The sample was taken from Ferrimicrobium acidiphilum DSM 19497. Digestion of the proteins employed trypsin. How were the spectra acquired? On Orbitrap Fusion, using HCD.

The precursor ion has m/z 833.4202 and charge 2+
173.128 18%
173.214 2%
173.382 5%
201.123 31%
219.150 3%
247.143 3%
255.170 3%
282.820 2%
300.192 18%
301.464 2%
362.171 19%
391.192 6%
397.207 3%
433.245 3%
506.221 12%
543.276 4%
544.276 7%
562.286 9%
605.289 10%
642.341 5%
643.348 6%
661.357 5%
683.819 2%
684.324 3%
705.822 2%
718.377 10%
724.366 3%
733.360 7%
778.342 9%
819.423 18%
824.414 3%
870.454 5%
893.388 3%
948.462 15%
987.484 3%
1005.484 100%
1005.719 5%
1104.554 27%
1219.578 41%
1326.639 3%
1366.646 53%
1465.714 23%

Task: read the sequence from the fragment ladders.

The precursor appears at m/z 833.4202 with charge 2+; its neutral mass is 1664.826 Da.

y ions: C-terminus first, starting mass water plus a proton (19.018):
y(n) 391.192: +372.174 = maybe W + W
y(n) 506.221: +115.029 = D
y(n) 605.289: +99.068 = V
y(n) 819.423: +214.134 = maybe L/I + T; order not shown
y(n) 1005.484: +186.061 = maybe W, or A + D, or E + G; order not shown
y(n) 1104.554: +99.070 = V
y(n) 1219.578: +115.024 = D
y(n) 1366.646: +147.068 = F
y(n) 1465.714: +99.068 = V
Subtracting the last y ion from MH+: 200.12 = maybe L/I + S, or T + V; order not shown

The b ions, taken from the N-terminus, build up from a proton (1.007):
b2 201.123: +200.116 = maybe L/I + S, or T + V; order not shown
b3 300.192: +99.069 = V
b5 562.286: +262.094 = maybe D + F, or M + M; order not shown
b6 661.357: +99.071 = V
b7 718.377: +57.020 = G
b9 948.462: +230.085 = maybe E + T; order not shown

Between the cleavages of b 718.377 and y 819.423, by the precursor mass: 129.04 = E
Between the cleavages of b 948.462 and y 819.423, by the precursor mass: 101.04 = T
Between the cleavages of b 948.462 and y 605.289, by the precursor mass: 113.09 = L/I

Putting the steps together: {200.116}VFDVGETLVD{372.174}. This is not a full sequence. Leu and Ile weigh the same, so both are written L.

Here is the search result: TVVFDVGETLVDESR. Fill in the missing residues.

TV accounts for the 200.116 gap (calc. 200.116).
ESR accounts for the 372.174 gap (calc. 372.176).
Total: 1664.826 Da calculated, 1664.826 Da from the precursor.

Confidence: 0.99
Peak annotations: 391.192 = y3; 506.221 = y4; 605.289 = y5; 819.423 = y7; 1005.484 = y9; 1104.554 = y10; 1219.578 = y11; 1366.646 = y12; 1465.714 = y13; 733.360 = y13^2+; 201.123 = b2; 300.192 = b3; 562.286 = b5; 661.357 = b6; 718.377 = b7; 948.462 = b9; 544.276 = b5-H2O; 643.348 = b6-H2O; 173.128 = a2; 824.414 = prec-H2O^2+; 219.150 = int(VF-CO); 247.143 = int(VF); 362.171 = int(VFD)